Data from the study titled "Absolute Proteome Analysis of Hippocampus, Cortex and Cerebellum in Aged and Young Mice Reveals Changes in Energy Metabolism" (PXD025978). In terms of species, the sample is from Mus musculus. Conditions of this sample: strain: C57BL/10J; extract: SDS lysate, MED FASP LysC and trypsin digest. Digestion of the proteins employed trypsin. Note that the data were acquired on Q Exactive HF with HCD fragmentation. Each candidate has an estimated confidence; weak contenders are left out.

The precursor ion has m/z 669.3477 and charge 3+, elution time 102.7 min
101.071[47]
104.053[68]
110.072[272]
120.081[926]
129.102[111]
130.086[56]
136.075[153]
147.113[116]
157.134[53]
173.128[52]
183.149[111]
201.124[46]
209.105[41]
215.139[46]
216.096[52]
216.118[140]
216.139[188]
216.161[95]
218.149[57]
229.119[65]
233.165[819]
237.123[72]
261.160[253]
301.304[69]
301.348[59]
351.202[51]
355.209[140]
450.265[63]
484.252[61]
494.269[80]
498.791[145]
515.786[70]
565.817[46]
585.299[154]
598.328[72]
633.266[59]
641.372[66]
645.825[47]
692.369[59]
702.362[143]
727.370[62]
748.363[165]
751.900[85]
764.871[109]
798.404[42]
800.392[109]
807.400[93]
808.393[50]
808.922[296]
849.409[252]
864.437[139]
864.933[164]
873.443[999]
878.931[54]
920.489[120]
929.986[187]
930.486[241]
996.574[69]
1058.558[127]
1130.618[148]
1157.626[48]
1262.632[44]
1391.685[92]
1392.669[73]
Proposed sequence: FLENVIRDAVTYTEHAK (high, 99%)
Formula: C90H140N24O28
Monoisotopic mass: 2005.0269 Da
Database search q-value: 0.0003
Cleavage: one end was not made by the enzyme
Stretches of unproven order: R7-D8
Peak labels:
101.071[47] (?)
104.053[68] (?)
110.072[272] (imm(H))
120.081[926] (imm(F))
129.102[111] (y1-18)
130.086[56] (y1-17)
136.075[153] (imm(Y))
147.113[116] (y1)
157.134[53] (?)
173.128[52] (?)
183.149[111] (?)
201.124[46] (y2-17)
209.105[41] (internal HA)
215.139[46] (?)
216.096[52] (?)
216.118[140] (?)
216.139[188] (?)
216.161[95] (?)
218.149[57] (y2)
229.119[65] (?)
233.165[819] (a2)
237.123[72] (?)
261.160[253] (b2)
301.304[69] (?)
301.348[59] (?)
351.202[51] (?)
355.209[140] (y3)
450.265[63] (?)
484.252[61] (y4)
494.269[80] (b8^2+)
498.791[145] (?)
515.786[70] (?)
565.817[46] (?)
585.299[154] (y5)
598.328[72] (?)
633.266[59] (?)
641.372[66] (?)
645.825[47] (y11^2+)
692.369[59] (?)
702.362[143] (y12^2+)
727.370[62] (?)
748.363[165] (y6)
751.900[85] (y13^2+)
764.871[109] (?)
798.404[42] (?)
800.392[109] (?)
807.400[93] (?)
808.393[50] (?)
808.922[296] (y14^2+)
849.409[252] (y7)
864.437[139] (y15-18^2+)
864.933[164] (y15-17^2+)
873.443[999] (y15^2+)
878.931[54] (?)
920.489[120] (?)
929.986[187] (y16^2+)
930.486[241] (y16^2+ M+1)
996.574[69] (?)
1058.558[127] (b9)
1130.618[148] (?)
1157.626[48] (b10)
1262.632[44] (?)
1391.685[92] (?)
1392.669[73] (?)